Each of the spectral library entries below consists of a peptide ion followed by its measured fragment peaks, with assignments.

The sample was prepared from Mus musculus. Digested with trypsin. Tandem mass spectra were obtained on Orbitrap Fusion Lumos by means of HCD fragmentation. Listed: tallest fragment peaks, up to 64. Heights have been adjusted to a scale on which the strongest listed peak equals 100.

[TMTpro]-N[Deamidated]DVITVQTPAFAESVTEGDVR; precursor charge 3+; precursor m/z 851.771
moz=110.0711 intensity=12.7
moz=120.0807 intensity=9.0 id=F immonium
moz=136.0757 intensity=9.6
moz=141.1022 intensity=12.6 id=internal PA-CO
moz=169.0971 intensity=22.3 id=internal PA
moz=173.1285 intensity=10.6 id=internal TV-CO
moz=175.1190 intensity=24.2 id=y1+
moz=178.2538 intensity=21.5
moz=178.2635 intensity=100.0
moz=201.1234 intensity=11.3 id=internal TV
moz=210.0255 intensity=7.6
moz=212.1028 intensity=12.1 id=internal QT-H2O
moz=213.0871 intensity=7.0
moz=230.1128 intensity=7.3 id=internal QT
moz=230.1696 intensity=26.0
moz=269.6440 intensity=7.2
moz=274.1875 intensity=92.2 id=y2+
moz=305.2147 intensity=17.6 id=tag ion
moz=316.1664 intensity=11.1 id=internal PAF
moz=323.2256 intensity=9.9
moz=329.1835 intensity=8.6 id=internal TVQ
moz=374.2152 intensity=7.3
moz=387.2011 intensity=6.9 id=internal PAFA
moz=388.2876 intensity=7.5
moz=415.7320 intensity=35.6
moz=420.2410 intensity=29.2 id=b1+
moz=424.7381 intensity=21.8
moz=434.2579 intensity=7.3
moz=446.2369 intensity=9.9 id=y4+
moz=451.3207 intensity=36.4
moz=465.2677 intensity=17.9
moz=496.7641 intensity=6.6
moz=508.3412 intensity=14.4
moz=533.3246 intensity=7.9
moz=535.2681 intensity=46.3 id=b2+
moz=575.2819 intensity=10.0 id=y5+
moz=606.3411 intensity=8.1 id=a3+
moz=621.4250 intensity=8.7
moz=633.3374 intensity=7.2
moz=634.3380 intensity=87.2 id=b3+
moz=635.4052 intensity=9.5
moz=676.3273 intensity=29.8 id=y6+
moz=697.3727 intensity=7.5
moz=719.4254 intensity=12.0 id=a4+
moz=747.4214 intensity=55.4 id=b4+
moz=775.3933 intensity=23.2 id=y7+
moz=781.4462 intensity=9.1
moz=804.4449 intensity=12.0
moz=830.4590 intensity=60.8 id=b5-H2O+
moz=842.9464 intensity=8.7
moz=848.4709 intensity=46.5 id=b5+
moz=862.4258 intensity=32.1 id=y8+
moz=905.5449 intensity=7.4
moz=929.5272 intensity=17.6 id=b6-H2O+
moz=947.5398 intensity=41.4 id=b6+
moz=991.4675 intensity=22.6 id=y9+
moz=1062.5106 intensity=37.9 id=y10+
moz=1075.5918 intensity=18.4 id=b7+
moz=1176.6400 intensity=7.4 id=b8+
moz=1209.5728 intensity=19.9 id=y11+
moz=1264.9601 intensity=7.2
moz=1280.6136 intensity=12.3 id=y12+
moz=1377.6654 intensity=82.8 id=y13+
moz=1478.7125 intensity=10.4 id=y14+
Match probability: 99%

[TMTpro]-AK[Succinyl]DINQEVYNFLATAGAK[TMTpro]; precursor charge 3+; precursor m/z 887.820
moz=110.0712 intensity=6.1
moz=120.0807 intensity=18.0 id=F immonium
moz=136.0757 intensity=26.8 id=Y immonium
moz=158.9640 intensity=7.9
moz=178.2571 intensity=79.9
moz=178.2670 intensity=27.9
moz=230.0807 intensity=6.2
moz=230.1138 intensity=5.5 id=internal TAG
moz=230.1700 intensity=15.3
moz=231.4455 intensity=5.1
moz=232.1774 intensity=5.1
moz=234.1242 intensity=10.5 id=internal NF-CO
moz=243.1087 intensity=11.4 id=internal NQ
moz=258.1088 intensity=10.3 id=internal QE
moz=262.1191 intensity=6.5 id=internal NF
moz=263.1400 intensity=6.4 id=internal VY
moz=278.1137 intensity=17.5 id=internal YN
moz=305.2150 intensity=13.2 id=tag ion
moz=319.1842 intensity=7.2
moz=355.1248 intensity=8.5
moz=372.1513 intensity=7.9 id=internal NQE
moz=375.2037 intensity=5.9 id=internal NFL
moz=376.2518 intensity=13.4 id=b1+
moz=388.2887 intensity=9.4
moz=402.7443 intensity=4.9 id=y6-H2O++
moz=404.2852 intensity=5.2
moz=425.1820 intensity=13.1 id=internal YNF
moz=450.2310 intensity=10.7
moz=451.3204 intensity=67.2 id=y1+
moz=471.2215 intensity=6.8 id=internal DINQ
moz=473.7596 intensity=7.5 id=b5++
moz=522.3571 intensity=24.6 id=y2+
moz=529.7802 intensity=5.9
moz=537.7913 intensity=48.8 id=b6++
moz=566.4114 intensity=5.2
moz=579.3785 intensity=100.0 id=y3+
moz=593.3041 intensity=12.8 id=b7-H2O++
moz=593.8025 intensity=13.5 id=b7-NH3++
moz=602.3117 intensity=56.3 id=b7++
moz=604.3624 intensity=15.4 id=b2+
moz=643.3367 intensity=7.0 id=b8-NH3++
moz=650.4177 intensity=33.6 id=y4+
moz=651.8481 intensity=10.1 id=b8++
moz=652.3499 intensity=10.4 id=b8++ isotope
moz=719.3900 intensity=37.1 id=b3+
moz=751.4634 intensity=32.2 id=y5+
moz=765.4265 intensity=6.4
moz=775.3965 intensity=21.9
moz=804.4883 intensity=12.1 id=y6-H2O+
moz=822.4999 intensity=24.2 id=y6+
moz=832.4777 intensity=44.6 id=b4+
moz=854.7940 intensity=27.5
moz=863.9363 intensity=39.8 id=b11++
moz=864.4352 intensity=50.3 id=b11++ isotope
moz=946.5185 intensity=35.4 id=b5+
moz=1074.5721 intensity=15.9 id=b6+
moz=1168.9590 intensity=5.3
moz=1203.6213 intensity=33.8 id=b7+
moz=1290.4761 intensity=5.2
moz=1302.6829 intensity=19.3 id=b8+
moz=1303.6866 intensity=22.7 id=b8+ isotope
moz=1465.7583 intensity=7.7 id=b9+
moz=1466.7329 intensity=6.6
moz=1761.8328 intensity=5.8
Match probability: 90%

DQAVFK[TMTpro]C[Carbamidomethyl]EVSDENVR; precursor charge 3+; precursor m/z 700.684
moz=110.0714 intensity=5.2
moz=120.0809 intensity=9.5 id=F immonium
moz=143.1178 intensity=5.1
moz=175.1190 intensity=15.3 id=y1+
moz=178.0532 intensity=3.1
moz=178.2642 intensity=7.2
moz=209.0558 intensity=3.4
moz=210.0253 intensity=4.0
moz=216.0975 intensity=4.3 id=a2+
moz=226.0821 intensity=8.9 id=b2-H2O+
moz=227.0663 intensity=14.8 id=b2-NH3+
moz=230.1704 intensity=8.5
moz=244.0928 intensity=100.0 id=b2+
moz=270.1086 intensity=4.4
moz=280.0927 intensity=4.8
moz=287.6584 intensity=9.5
moz=290.0804 intensity=5.5 id=internal C[Carbamidomethyl]E
moz=297.1193 intensity=4.8 id=b3-H2O+
moz=298.1036 intensity=10.2 id=b3-NH3+
moz=301.6558 intensity=7.5
moz=303.1715 intensity=4.7
moz=305.2145 intensity=18.8 id=tag ion
moz=315.1300 intensity=77.4 id=b3+
moz=366.1769 intensity=19.6
moz=371.2041 intensity=3.7 id=y3-NH3+
moz=386.2053 intensity=4.9 id=a4+
moz=388.2299 intensity=8.6 id=y3+
moz=388.2879 intensity=23.2
moz=397.1721 intensity=3.0 id=b4-NH3+
moz=401.6953 intensity=17.4
moz=414.1985 intensity=7.4 id=b4+
moz=437.2144 intensity=14.4
moz=440.2833 intensity=6.2
moz=451.3190 intensity=3.9
moz=461.3046 intensity=10.5
moz=465.2457 intensity=4.9
moz=517.2732 intensity=32.2 id=y4+
moz=580.3781 intensity=18.3 id=internal FK[TMTpro]
moz=608.3733 intensity=5.4
moz=632.3003 intensity=6.7 id=y5+
moz=679.4468 intensity=6.3 id=internal VFK[TMTpro]
moz=691.9027 intensity=6.2
moz=719.3324 intensity=37.7 id=y6+
moz=722.3820 intensity=3.3 id=internal K[TMTpro]C[Carbamidomethyl]E
moz=740.4075 intensity=3.1 id=internal FK[TMTpro]C[Carbamidomethyl]
moz=750.4872 intensity=5.3 id=internal AVFK[TMTpro]
moz=770.3922 intensity=29.4 id=y10++
moz=810.3578 intensity=10.0
moz=818.4008 intensity=37.3 id=y7+
moz=843.9260 intensity=63.0 id=y11++
moz=869.4534 intensity=6.8 id=internal FK[TMTpro]C[Carbamidomethyl]E
moz=893.4605 intensity=16.9 id=y12++
moz=928.9784 intensity=12.0 id=y13++
moz=947.4433 intensity=21.8 id=y8+
moz=968.5227 intensity=4.7
moz=972.4036 intensity=4.8
moz=1090.4561 intensity=3.0 id=y9-NH3+
moz=1107.4738 intensity=42.6 id=y9+
moz=1381.6511 intensity=3.2
moz=1384.6654 intensity=5.2
moz=1526.7163 intensity=4.5
moz=1528.7228 intensity=7.9
moz=1530.7185 intensity=5.6
moz=1531.7303 intensity=10.5
Match probability: 99%